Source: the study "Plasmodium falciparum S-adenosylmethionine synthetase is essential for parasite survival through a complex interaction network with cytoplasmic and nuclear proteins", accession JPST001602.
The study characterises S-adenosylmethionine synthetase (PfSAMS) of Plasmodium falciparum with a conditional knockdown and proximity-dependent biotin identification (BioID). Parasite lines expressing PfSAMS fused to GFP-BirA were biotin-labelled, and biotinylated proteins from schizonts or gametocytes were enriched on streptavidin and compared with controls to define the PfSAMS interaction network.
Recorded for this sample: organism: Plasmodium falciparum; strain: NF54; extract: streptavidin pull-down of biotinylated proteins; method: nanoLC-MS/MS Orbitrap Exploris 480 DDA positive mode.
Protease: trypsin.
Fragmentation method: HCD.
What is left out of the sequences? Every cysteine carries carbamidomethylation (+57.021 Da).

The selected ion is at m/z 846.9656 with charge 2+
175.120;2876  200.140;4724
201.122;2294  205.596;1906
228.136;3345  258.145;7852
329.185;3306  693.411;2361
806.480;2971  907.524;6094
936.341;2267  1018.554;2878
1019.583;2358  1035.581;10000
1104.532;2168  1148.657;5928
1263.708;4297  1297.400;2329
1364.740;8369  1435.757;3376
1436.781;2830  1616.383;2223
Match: SGLATDIQTLYEILR
Match confidence: almost certain, 99%
Modified residues: none | Formula: C75H125N19O25 | Observed mass: 1691.917 Da | Termini: one end was not made by the enzyme | Stretches of unproven order: S1-L3, L10-L14
Matched peaks: y1 at 175.12, b3 at 258.15, b4 at 329.19, y6 at 806.48, y7 at 907.52, y8-17 at 1018.55, y8 at 1035.58, y9 at 1148.66, y10 at 1263.71, y11 at 1364.74, y12 at 1435.76